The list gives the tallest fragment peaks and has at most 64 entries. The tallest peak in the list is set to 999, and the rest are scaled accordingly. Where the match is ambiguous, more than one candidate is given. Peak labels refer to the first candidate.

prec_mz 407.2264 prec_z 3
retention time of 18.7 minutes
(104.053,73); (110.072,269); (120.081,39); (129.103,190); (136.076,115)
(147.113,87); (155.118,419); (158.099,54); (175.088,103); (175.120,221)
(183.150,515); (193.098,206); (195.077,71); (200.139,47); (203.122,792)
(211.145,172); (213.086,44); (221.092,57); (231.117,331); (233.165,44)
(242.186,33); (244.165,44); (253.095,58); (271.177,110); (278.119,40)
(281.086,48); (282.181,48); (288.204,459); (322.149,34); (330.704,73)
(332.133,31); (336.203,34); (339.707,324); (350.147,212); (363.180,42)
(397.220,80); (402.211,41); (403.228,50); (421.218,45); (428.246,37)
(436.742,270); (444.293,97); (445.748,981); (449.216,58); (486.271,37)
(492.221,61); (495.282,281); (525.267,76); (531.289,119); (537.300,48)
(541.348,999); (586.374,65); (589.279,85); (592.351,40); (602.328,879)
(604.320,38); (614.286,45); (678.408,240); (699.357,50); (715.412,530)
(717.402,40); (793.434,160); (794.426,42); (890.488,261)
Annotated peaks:
175.120  y1 +R
288.204  y2 +L
444.293  y4 +GV
541.348  y5 +P
271.177  y5++
678.408  y6 +H
339.707  y6++
793.434  y7 +D
397.220  y7++
890.488  y8 +P
445.748  y8++
495.282  y9++ +V
231.117  b2 +VM
436.742  y8-H2O++
486.271  y9-H2O++
203.122  a2
213.086  PD internal
253.095  DH internal
350.147  PDH internal
449.216  VPDH internal
104.053  imm(M)
110.072  imm(H)
Call: VMVPDHPGVLR - 99%
PTMs: none; Formula: C54H90N16O14S; Calculated monoisotopic mass: 1218.6543 Da; Explained intensity: 57%; Bonds covered: 8 of 10; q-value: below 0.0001; Protein: Homoserine dehydrogenase (hom, Q72DN9); Location: 351-361; Species: Nitratidesulfovibrio vulgaris; Order not shown by the fragments: V1-M2, G8-V9

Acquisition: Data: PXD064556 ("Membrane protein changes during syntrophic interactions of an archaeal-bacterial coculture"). Species in the dataset: Nitratidesulfovibrio vulgaris str. Hildenborough and Methanococcus maripaludis S2. Proteins were proteolysed with trypsin. Fragmentation by HCD; spectra measured on Orbitrap Exploris 480.